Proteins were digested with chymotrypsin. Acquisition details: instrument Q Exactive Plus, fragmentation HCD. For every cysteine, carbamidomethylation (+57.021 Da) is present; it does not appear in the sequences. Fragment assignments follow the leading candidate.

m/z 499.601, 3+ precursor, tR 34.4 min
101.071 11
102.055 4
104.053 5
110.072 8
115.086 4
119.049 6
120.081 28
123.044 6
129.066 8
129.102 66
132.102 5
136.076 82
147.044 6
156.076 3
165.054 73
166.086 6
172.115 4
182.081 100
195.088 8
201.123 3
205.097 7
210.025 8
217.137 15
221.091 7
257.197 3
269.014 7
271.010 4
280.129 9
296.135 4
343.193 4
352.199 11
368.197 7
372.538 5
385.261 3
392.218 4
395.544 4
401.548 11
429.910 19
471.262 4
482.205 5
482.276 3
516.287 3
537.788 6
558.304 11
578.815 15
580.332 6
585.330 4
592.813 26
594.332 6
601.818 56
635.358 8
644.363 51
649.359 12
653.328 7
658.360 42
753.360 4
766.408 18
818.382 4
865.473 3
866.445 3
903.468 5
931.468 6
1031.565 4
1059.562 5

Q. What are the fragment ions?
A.
182.08  y1 +Y
653.33  y5
766.41  y6 +I
865.47  y7 +V
129.07  b2 +GA
558.30  b10(2+)
601.82  b11(2+) +S
658.36  b12(2+) +L
120.08  b3-H2O(2+)
592.81  b11-H2O(2+)
649.36  b12-H2O(2+)
101.07  a2
201.12  internal-SL
257.20  internal-KK
136.08  imm. Y

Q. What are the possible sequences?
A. GAKKCSVIRDSLY (prob. 99%)

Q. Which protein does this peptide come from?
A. Profilin-2 (PFN2, P35080), residues 67 to 79.

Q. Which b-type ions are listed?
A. b2, b10, b11 and b12.